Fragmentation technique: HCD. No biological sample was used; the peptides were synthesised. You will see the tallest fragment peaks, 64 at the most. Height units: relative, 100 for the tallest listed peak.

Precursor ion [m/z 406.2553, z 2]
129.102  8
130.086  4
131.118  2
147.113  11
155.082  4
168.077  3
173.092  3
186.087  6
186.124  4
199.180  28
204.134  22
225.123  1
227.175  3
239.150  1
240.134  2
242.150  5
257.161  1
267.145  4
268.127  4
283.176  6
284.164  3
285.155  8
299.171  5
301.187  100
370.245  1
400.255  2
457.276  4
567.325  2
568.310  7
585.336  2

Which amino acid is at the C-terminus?
K, lysine.

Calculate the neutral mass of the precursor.
810.496 Da, i.e. (m/z − 1.00728) × 2.

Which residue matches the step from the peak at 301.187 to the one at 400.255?
Between the peaks lies a gap of 99.068, matching valine (V), for which the residue mass is 99.068.

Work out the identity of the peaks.
129.102 (y1-H2O) | 130.086 (y1-NH3) | 147.113 (y1) | 155.082 (internal PG) | 186.087 (internal QG) | 186.124 (y2-H2O) | 199.180 (a2) | 204.134 (y2) | 227.175 (b2) | 242.150 (internal LQ) | 283.176 (y3-H2O) | 285.155 (internal QGV) | 299.171 (internal LQG) | 301.187 (y3) | 400.255 (y4) | 457.276 (y5) | 568.310 (y6-NH3) | 585.336 (y6)

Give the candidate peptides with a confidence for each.
LLQGVPGK - confident

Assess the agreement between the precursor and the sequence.
Calculation gives m/z 406.2554, hence an error of -0.4 ppm.

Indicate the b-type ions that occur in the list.
b2.

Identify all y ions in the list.
y1, y2, y3, y4, y5 and y6.